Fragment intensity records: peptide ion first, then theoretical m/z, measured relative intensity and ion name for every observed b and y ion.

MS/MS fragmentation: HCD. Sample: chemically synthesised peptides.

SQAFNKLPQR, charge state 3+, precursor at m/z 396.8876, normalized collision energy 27
(175.12 9) y1, (200.62 7) y3^2+, (216.10 26) b2, (257.16 2) y4^2+, (287.14 6) b3, (303.18 3) y2
(321.21 3) y5^2+, (378.23 12) y6^2+, (400.23 100) y3, (434.20 1) b4, (451.76 12) y7^2+, (487.28 47) y8^2+
(513.31 27) y4, (548.25 1) b5, (551.31 2) y9^2+, (641.41 10) y5, (676.34 1) b6, (755.45 12) y6

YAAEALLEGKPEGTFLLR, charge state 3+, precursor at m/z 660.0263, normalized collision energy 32
(175.12 10) y1, (235.11 80) b2, (288.20 2) y2, (306.14 22) b3, (401.29 2) y3, (435.19 7) b4
(466.76 18) y8^2+, (506.22 5) b5, (530.81 5) y9^2+, (548.36 3) y4, (559.32 11) y10^2+, (619.31 4) b6
(623.84 13) y11^2+, (649.40 1) y5, (680.39 23) y12^2+, (706.42 13) y6, (732.39 1) b7, (736.93 18) y13^2+
(772.45 25) y14^2+, (835.47 6) y7, (836.97 13) y15^2+, (872.49 42) y16^2+, (908.00 16) y17^2+, (932.52 100) y8
(1060.61 4) y9, (1117.64 20) y10, (1246.68 14) y11, (1359.76 7) y12

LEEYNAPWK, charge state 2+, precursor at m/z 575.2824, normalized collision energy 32
(147.11 7) y1, (243.13 56) b2, (333.19 11) y2, (372.18 9) b3, (430.24 89) y3, (501.28 20) y4
(615.32 17) y5, (778.39 38) y6, (907.43 100) y7, (1036.47 43) y8

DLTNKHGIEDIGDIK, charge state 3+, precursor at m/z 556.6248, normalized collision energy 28
(147.11 23) y1, (229.12 24) b2, (260.20 86) y2, (330.17 4) b3, (355.19 6) b6^2+, (383.70 11) b7^2+
(432.25 8) y4, (440.24 6) b8^2+, (504.76 8) b9^2+, (545.33 14) y5, (548.79 9) y10^2+, (562.27 25) b10^2+
(612.83 6) y11^2+, (618.81 7) b11^2+, (647.33 12) b12^2+, (660.36 10) y6, (669.85 17) y12^2+, (704.84 100) b13^2+
(720.38 86) y13^2+, (761.38 3) b14^2+, (766.38 5) b7, (776.92 1) y14^2+, (789.40 19) y7, (879.47 3) b8
(902.48 3) y8, (959.50 10) y9, (1008.51 2) b9, (1096.56 6) y10

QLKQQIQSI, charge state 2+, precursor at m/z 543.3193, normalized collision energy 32
(132.10 41) y1, (219.13 100) y2, (242.15 27) b2, (313.68 6) b5^2+, (347.19 19) y3, (370.24 11) b3
(434.26 5) b7^2+, (477.77 4) b8^2+, (498.30 18) b4, (626.36 24) b5, (739.45 19) b6, (844.49 14) y7
(867.50 7) b7, (957.57 2) y8

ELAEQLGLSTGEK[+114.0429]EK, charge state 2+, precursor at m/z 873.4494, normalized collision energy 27
(147.11 3) y1, (243.13 11) b2, (276.16 5) y2, (314.17 8) b3, (443.21 8) b4, (518.29 9) y3
(571.27 12) b5, (647.34 2) y4, (652.35 3) y11^2+, (684.36 10) b6, (704.36 14) y5, (716.87 5) y12^2+
(741.38 7) b7, (752.39 9) y13^2+, (805.41 21) y6, (854.46 6) b8, (892.44 55) y7, (1005.52 18) y8
(1062.54 100) y9, (1175.63 41) y10, (1303.69 15) y11, (1432.73 8) y12

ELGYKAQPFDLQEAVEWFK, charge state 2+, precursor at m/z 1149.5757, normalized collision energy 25
(294.18 2) y2, (463.22 1) b4, (480.26 3) y3, (591.31 1) b5, (609.30 3) y4, (662.35 3) b6
(779.41 1) y6, (790.41 10) b7, (908.45 1) y7, (918.47 2) y15^2+, (1028.51 3) y17^2+, (1149.56 100) b10
(1508.74 15) y12, (1636.80 2) y13, (1689.85 1) b15, (1707.84 4) y14, (1818.89 1) b16

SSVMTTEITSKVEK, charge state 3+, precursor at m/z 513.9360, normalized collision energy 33
(147.11 39) y1, (175.07 68) b2, (274.14 19) b3, (276.16 16) y2, (295.68 2) y5^2+, (346.20 8) y6^2+
(375.22 17) y3, (402.74 10) y7^2+, (467.27 14) y8^2+, (503.32 8) y4, (517.79 48) y9^2+, (568.31 100) y10^2+
(590.35 35) y5, (633.83 99) y11^2+, (683.37 35) y12^2+, (691.40 94) y6, (697.35 2) b13^2+, (726.88 8) y13^2+
(804.48 64) y7, (933.53 52) y8, (1034.57 43) y9, (1135.62 34) y10, (1266.66 5) y11

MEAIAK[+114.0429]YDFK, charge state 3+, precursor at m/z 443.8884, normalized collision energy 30
(147.11 37) y1, (261.09 60) b2, (294.18 100) y2, (332.13 48) b3, (379.70 5) b6^2+, (407.71 3) y5^2+
(409.21 34) y3, (445.21 8) b4, (499.77 4) y7^2+, (516.25 4) b5, (572.27 74) y4, (592.28 9) b9^2+
(758.39 7) b6, (814.41 19) y5, (885.45 50) y6, (998.53 5) y7